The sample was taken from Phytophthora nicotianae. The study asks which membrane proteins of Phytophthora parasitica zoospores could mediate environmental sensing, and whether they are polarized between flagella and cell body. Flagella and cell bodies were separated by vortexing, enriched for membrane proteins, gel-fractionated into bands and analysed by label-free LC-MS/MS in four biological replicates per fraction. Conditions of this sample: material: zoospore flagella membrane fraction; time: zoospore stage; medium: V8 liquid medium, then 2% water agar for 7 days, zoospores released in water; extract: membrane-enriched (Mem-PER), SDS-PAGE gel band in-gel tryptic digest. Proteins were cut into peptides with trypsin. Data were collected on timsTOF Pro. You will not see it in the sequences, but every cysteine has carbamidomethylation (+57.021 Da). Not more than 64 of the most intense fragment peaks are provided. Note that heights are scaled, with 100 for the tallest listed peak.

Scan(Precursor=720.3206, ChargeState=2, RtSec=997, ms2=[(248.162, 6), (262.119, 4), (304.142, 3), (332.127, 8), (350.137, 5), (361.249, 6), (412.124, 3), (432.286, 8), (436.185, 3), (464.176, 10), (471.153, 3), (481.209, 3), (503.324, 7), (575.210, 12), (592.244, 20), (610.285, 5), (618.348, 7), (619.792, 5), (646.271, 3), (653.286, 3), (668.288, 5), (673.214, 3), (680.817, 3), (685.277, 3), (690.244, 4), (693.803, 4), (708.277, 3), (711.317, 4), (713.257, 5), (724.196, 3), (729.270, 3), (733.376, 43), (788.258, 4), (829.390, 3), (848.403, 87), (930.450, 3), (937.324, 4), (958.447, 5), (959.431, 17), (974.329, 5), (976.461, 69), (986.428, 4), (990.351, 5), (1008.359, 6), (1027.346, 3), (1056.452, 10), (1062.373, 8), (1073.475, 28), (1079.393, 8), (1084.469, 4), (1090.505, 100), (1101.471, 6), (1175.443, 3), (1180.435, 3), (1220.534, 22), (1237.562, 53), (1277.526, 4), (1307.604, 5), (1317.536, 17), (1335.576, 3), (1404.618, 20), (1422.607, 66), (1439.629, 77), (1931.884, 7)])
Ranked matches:
#1 DSFNQDDDAALTK (0.99)
Mods: none
Error: +3.8 ppm
Cleavages seen: 10 of 12
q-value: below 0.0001
Observed mass: 1438.627 Da
Residues the ladder does not order: D1-S2, T12-K13
Annotation: 248.16 y2, 262.12 internal FN, 332.13 b3-18, 350.14 b3, 361.25 y3, 432.29 y4, 436.19 a4, 464.18 b4, 503.32 y5, 575.21 b5-17, 592.24 b5, 610.29 y11-18^2+, 618.35 y6, 690.24 b6-17, 711.32 prec-18^2+, 733.38 y7, 848.40 y8, 937.32 b8, 958.45 y9-18, 959.43 y9-17, 976.46 y9, 990.35 b9-18, 1008.36 b9, 1062.37 b10-17, 1073.48 y10-17, 1079.39 b10, 1090.51 y10, 1175.44 b11-17, 1220.53 y11-17, 1237.56 y11, 1439.63 prec